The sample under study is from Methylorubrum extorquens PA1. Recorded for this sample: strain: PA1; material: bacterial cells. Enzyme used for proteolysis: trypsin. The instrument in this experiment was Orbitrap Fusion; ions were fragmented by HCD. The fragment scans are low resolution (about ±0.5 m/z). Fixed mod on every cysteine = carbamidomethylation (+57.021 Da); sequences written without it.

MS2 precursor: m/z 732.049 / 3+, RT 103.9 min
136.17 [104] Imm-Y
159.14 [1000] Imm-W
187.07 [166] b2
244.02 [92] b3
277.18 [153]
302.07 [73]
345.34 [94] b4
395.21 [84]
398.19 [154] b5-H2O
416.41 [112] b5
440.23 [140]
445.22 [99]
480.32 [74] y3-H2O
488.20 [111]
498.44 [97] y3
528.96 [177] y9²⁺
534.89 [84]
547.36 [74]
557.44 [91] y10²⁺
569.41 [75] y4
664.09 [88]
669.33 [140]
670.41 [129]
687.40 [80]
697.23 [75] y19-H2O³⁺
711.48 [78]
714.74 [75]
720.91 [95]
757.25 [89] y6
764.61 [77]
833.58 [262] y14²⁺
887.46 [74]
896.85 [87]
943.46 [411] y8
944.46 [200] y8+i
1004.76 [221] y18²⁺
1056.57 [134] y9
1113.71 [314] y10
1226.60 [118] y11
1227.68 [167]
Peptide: SVGTAIYYLLGLGETSAWHR
Confidence in the match: 0.99
PTMs: none
Molecular formula: C101H152N26O29
Monoisotopic mass: 2193.1219 Da
Matched intensity: 68%
Backbone bonds with an ion: 12 of 19
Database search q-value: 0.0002
From protein: Cupin domain-containing protein (KEC54_26045, A0AAX3WG62)
Position in protein: 39-58
Precursor neutral mass: 2193.125 Da
Residues the ladder does not order: S1-V2, Y7-L9, G13-E14, T15-S16, W18-R20